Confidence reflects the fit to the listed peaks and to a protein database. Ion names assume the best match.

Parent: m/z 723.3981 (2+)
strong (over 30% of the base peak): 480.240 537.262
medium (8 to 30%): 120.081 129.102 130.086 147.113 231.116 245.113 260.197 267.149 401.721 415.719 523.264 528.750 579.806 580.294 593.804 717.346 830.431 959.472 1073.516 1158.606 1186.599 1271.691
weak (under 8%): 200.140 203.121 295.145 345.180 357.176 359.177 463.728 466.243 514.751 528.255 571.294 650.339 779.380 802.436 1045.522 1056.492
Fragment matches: y1 +K 147.11; y2 +L 260.20; b2 +FF 295.15; b4 +ER 580.29; b5 +H 717.35; b5 2+ 359.18; b6 +L 830.43; b6 2+ 415.72; b7 +E 959.47; b7 2+ 480.24; b8 +N 1073.52; b8 2+ 537.26; b9 +L 1186.60; b9 2+ 593.80; y1-H2O 129.10; y1-NH3 130.09; b8-NH3 1056.49; b8-H2O 2+ 528.26; b8-NH3 2+ 528.75; a2 267.15; a6 802.44; a8 1045.52; a9 1158.61; internal LEN 357.18; imm F 120.08
Ranked matches: {"FFERHLENLLK": "99%"}
Modified residues: none
Calculated mass: 1444.7827 Da
Share of listed intensity explained: 77%
Backbone bonds with an ion: 8 of 10
Order not fixed by the main ion series: E3-R4

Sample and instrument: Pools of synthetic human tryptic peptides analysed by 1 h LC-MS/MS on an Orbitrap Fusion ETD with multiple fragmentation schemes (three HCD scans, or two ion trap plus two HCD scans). Sample conditions: run type: standard. The technique used to fragment the peptides was HCD. The peptides are synthetic standards.